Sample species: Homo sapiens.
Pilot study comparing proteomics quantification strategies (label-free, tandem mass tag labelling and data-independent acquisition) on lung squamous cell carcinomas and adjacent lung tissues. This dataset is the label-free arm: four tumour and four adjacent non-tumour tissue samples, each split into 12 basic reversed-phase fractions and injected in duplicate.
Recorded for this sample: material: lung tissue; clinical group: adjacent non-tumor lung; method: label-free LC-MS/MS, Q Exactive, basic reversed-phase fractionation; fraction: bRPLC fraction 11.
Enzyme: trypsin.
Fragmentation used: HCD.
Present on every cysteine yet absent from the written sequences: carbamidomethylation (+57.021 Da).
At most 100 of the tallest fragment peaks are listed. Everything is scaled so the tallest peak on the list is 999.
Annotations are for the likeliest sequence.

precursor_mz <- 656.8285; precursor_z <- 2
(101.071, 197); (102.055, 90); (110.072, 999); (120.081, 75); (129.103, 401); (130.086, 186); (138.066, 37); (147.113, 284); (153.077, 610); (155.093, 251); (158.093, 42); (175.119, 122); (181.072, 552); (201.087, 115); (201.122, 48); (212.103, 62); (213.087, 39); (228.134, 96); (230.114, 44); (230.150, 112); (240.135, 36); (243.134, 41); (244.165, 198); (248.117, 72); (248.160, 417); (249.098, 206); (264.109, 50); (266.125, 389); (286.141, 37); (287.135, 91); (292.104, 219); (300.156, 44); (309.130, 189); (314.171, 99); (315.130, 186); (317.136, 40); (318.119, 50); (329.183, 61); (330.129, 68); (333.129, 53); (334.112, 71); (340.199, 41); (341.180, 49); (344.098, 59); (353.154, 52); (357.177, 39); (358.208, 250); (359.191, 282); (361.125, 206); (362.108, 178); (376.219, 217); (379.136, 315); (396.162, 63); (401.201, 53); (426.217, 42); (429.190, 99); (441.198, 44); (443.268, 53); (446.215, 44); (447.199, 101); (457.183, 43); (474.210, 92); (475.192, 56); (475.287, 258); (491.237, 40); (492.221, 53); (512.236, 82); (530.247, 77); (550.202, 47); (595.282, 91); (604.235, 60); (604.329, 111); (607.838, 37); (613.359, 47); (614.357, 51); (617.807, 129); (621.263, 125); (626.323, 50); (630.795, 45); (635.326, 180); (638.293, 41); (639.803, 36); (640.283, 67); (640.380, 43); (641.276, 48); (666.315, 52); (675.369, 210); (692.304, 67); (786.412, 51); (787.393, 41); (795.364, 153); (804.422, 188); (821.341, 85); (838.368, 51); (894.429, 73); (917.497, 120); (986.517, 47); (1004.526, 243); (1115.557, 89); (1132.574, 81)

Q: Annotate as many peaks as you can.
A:
* 147.113 = y1
* 248.160 = y2
* 376.219 = y3
* 475.287 = y4
* 604.329 = y5
* 675.369 = y6
* 917.497 = y8
* 1004.526 = y9
* 1132.574 = y10
* 181.072 = b1
* 309.130 = b2
* 396.162 = b3
* 638.293 = b5
* 838.368 = b7
* 129.103 = y1-H2O
* 130.086 = y1-NH3
* 230.150 = y2-H2O
* 358.208 = y3-H2O
* 359.191 = y3-NH3
* 329.183 = y6-H2O++
* 986.517 = y9-H2O
* 1115.557 = y10-NH3
* 292.104 = b2-NH3
* 379.136 = b3-NH3
* 491.237 = b4-H2O
* 492.221 = b4-NH3
* 621.263 = b5-NH3
* 692.304 = b6-NH3
* 821.341 = b7-NH3
* 153.077 = a1
* 201.087 = internal-EA
* 201.122 = internal-SL
* 212.103 = internal-QT-H2O
* 228.134 = internal-VQ
* 230.114 = internal-QT
* 243.134 = internal-LE
* 300.156 = internal-AEV
* 314.171 = internal-LEA
* 330.129 = internal-EAE
* 357.177 = internal-EVQ
* 401.201 = internal-SLEA
* 101.071 = immonium Q
* 102.055 = immonium E
* 110.072 = immonium H

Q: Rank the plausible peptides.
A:
1) (carb)-HQSLEAEVQTK (confidence 99%)

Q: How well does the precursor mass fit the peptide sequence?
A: m/z (calc) = 656.8282; error = +0.4 ppm.

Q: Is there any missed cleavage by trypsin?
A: Count: 0.

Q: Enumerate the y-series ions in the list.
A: y1, y2, y3, y4, y5, y6, y8, y9 and y10.